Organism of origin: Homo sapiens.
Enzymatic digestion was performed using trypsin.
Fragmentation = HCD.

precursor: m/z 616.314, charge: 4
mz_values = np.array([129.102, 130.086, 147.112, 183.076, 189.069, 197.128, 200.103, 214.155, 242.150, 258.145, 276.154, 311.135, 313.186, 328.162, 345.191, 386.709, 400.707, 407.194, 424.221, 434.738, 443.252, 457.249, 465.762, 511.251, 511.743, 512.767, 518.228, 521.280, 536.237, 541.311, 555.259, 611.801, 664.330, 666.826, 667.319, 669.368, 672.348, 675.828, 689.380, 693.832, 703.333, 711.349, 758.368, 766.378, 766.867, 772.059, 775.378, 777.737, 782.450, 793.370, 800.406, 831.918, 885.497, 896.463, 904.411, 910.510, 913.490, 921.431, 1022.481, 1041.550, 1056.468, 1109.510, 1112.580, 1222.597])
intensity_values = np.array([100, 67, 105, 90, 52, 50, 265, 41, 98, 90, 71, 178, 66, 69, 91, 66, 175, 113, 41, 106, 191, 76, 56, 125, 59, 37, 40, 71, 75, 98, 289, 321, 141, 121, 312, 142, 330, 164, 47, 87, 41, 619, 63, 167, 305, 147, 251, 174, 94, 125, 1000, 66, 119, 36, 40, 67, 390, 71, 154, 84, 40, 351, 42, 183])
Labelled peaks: 147.11 (y1 +K), 276.15 (y2 +E), 407.19 (y3 +M), 536.24 (y4 +E), 664.33 (y5 +K), 793.37 (y6 +E), 921.43 (y7 +Q), 1022.48 (y8 +T), 511.74 (y8²⁺), 1109.51 (y9 +S), 555.26 (y9²⁺), 1222.60 (y10 +L), 611.80 (y10²⁺), 675.83 (y11²⁺ +Q), 711.35 (y12²⁺ +A), 775.38 (y13²⁺ +Q), 831.92 (y14²⁺ +L), 777.74 (y20³⁺), 189.07 (b2 +MG), 672.35 (b6), 800.41 (b7 +Q), 400.71 (b7²⁺), 913.49 (b8 +L), 457.25 (b8²⁺), 1041.55 (b9 +Q), 521.28 (b9²⁺), 1112.58 (b10 +A), 129.10 (y1-H2O), 130.09 (y1-NH3), 258.15 (y2-H2O), 518.23 (y4-H2O), 904.41 (y7-NH3), 666.83 (y11-H2O²⁺), 667.32 (y11-NH3²⁺), 766.38 (y13-H2O²⁺), 766.87 (y13-NH3²⁺), 328.16 (b6-NH3²⁺), 896.46 (b8-NH3), 512.77 (b9-NH3²⁺), 885.50 (a8), 200.10 (int. QA), 214.16 (int. QL-CO), 242.15 (int. QL), 313.19 (int. LQA)
What it could be:
* MGIRVDQLQAQLSTQEKEMEK - 99%
Mods: none; Formula: C102H176N30O36S2; Monoisotopic mass: 2461.2305 Da; Matched intensity: 81%; Cleavages seen: 17 of 20; Protein match: Calcium-binding and coiled-coil domain-containing protein 2 (CALCOCO2, Q13137); Location: 226-246; Organism: Homo sapiens; Neutral mass: 2461.227 Da; Stretches of unproven order: I3-D6